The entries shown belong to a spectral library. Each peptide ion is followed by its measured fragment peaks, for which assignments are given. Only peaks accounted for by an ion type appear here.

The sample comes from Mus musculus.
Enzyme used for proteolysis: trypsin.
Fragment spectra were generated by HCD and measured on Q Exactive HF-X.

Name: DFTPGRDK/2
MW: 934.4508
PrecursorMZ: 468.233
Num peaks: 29
70.066 3 immonium P
74.061 6 immonium T
84.081 3 immonium K-NH3
88.040 1 a1
112.088 2 immonium R-NH3
120.081 7 immonium F
129.102 6 y1-H2O
130.086 2 y1-NH3
147.113 4 y1
221.130 3 internal FT-CO
235.108 100 a2
249.123 4 internal FT
263.102 48 b2
277.656 4 y5-H2O^2
286.661 22 y5^2
311.183 3 internal PGR
328.180 11 y6-H2O^2
336.154 2 a3
337.185 16 y6^2
346.140 2 b3-H2O
364.150 8 b3
401.713 4 y7-H2O^2
410.717 2 y7^2
426.209 3 internal PGRD
459.227 7 p-H2O^2
475.263 5 y4
554.303 2 y5-H2O
572.315 68 y5
673.361 14 y6
Match confidence: very strong